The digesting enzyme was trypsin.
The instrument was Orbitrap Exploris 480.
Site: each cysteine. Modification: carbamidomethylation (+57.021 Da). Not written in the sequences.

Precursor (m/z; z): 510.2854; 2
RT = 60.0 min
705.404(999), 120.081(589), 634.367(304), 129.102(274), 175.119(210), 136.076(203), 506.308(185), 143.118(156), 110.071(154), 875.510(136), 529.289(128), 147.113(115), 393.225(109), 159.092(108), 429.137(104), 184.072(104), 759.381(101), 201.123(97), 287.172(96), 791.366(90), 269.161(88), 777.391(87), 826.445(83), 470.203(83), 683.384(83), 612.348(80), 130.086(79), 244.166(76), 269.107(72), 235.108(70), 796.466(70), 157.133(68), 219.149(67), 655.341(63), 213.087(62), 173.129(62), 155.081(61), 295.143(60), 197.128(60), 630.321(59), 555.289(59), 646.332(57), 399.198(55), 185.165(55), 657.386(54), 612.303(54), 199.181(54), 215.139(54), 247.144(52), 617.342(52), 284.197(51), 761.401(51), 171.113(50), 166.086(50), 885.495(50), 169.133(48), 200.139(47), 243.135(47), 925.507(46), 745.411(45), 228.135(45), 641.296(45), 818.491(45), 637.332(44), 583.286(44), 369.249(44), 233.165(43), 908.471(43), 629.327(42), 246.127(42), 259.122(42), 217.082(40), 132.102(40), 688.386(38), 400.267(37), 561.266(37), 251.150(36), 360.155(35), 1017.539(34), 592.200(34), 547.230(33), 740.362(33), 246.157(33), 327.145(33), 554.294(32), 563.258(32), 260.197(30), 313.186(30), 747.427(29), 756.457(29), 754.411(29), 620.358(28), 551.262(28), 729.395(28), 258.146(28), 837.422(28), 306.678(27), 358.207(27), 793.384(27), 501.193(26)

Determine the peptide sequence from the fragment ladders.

The precursor at m/z 510.2854 with charge 2+ has a neutral mass of 1018.556 Da.

y ladder, starting at 19.018 for water plus a proton, read from the C-terminus:
y1 175.119: +156.101 = R
y2 246.157: +71.038 = A
y3 393.225: +147.068 = F
y4 506.308: +113.083 = L/I
y5 634.367: +128.059 = Q
y6 705.404: +71.037 = A
y7 818.491: +113.087 = L/I
y8 875.510: +57.019 = G
From the last y ion to the whole peptide (MH+): 144.05 = possibly G + S

What the steps support is [144.05]GLAQLFAR; they leave the rest open. L = Leu or Ile.

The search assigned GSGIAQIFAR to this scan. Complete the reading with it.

The gap of 144.05 is GS, calculated 144.053.
The peptide's calculated mass is 1018.556 Da.

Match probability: 99%
Peaks accounted for: 120.081 Imm-F, 175.119 y1, 184.072 b3-H2O, 246.157 y2, 258.146 internal SGI, 313.186 internal IAQ, 393.225 y3, 506.308 y4, 617.342 y5-NH3, 634.367 y5, 705.404 y6, 818.491 y7, 875.510 y8